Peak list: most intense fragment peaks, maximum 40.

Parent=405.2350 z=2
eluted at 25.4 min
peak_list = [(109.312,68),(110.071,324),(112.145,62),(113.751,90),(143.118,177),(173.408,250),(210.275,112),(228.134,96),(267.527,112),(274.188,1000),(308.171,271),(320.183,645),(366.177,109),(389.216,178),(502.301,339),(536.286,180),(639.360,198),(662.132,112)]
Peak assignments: 110.071 imm(H); 143.118 a2; 274.188 y2; 308.171 b3; 320.183 y5++; 366.177 int(HID); 389.216 y3; 502.301 y4; 536.286 b5; 639.360 y5
Proposed peptide: GLHIDVR
Reliability: 0.95
Theoretical neutral mass: 808.4555 Da
Bonds covered: 4 of 6
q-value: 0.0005
Source protein: Transcription termination/antitermination protein NusA (nusA, A0A0D8FWS4)
Species: Ferrimicrobium acidiphilum
Cleavage: one end was not made by the enzyme

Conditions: The material is from Ferrimicrobium acidiphilum DSM 19497. The sample: strain: DSM 19497; material: cells. Proteins were subjected to digestion with trypsin. Instrument: Orbitrap Fusion, HCD.